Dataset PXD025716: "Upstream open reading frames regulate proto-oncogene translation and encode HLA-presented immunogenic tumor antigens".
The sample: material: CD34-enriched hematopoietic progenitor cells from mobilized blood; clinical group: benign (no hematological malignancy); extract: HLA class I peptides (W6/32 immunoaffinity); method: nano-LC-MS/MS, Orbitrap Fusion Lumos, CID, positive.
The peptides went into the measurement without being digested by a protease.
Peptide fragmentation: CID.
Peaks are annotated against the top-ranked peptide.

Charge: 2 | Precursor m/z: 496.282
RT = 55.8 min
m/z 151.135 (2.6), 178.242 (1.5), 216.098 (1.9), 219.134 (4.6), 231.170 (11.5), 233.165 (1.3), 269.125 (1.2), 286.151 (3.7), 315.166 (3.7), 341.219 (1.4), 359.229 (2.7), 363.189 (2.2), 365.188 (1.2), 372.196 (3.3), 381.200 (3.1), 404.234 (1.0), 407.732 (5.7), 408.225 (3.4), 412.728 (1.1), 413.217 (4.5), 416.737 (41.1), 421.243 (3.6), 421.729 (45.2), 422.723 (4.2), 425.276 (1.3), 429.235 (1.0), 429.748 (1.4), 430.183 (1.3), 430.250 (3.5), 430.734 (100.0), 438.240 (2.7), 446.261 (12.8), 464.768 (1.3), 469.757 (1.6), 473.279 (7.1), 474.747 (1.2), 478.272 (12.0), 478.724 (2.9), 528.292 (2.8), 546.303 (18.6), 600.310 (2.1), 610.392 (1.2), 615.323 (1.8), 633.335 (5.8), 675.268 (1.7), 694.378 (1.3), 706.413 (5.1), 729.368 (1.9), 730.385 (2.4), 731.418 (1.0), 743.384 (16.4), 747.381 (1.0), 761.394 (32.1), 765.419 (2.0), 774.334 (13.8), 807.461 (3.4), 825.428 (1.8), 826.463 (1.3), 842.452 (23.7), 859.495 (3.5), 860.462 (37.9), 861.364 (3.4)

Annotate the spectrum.
y2 +VL (231.170); y3 +Q (359.229); y4 +S (446.261); y6 +FL (706.413); b2 +ER (286.151); b4 +FL (546.303); b5 +S (633.335); b6 +Q (761.394); b6++ (381.200); b7 +V (860.462); b7++ (430.734); y3-H2O (341.219); y4-NH3 (429.235); b2-NH3 (269.125); b4-H2O (528.292); b5-H2O (615.323); b6-H2O (743.384); b6-H2O++ (372.196); b7-H2O (842.452); b7-H2O++ (421.729); internal-SQ (216.098); internal-SQV (315.166)

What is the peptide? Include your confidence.
ERFLSQVL
Confidence in the match: firm, 99%
Also possible: none close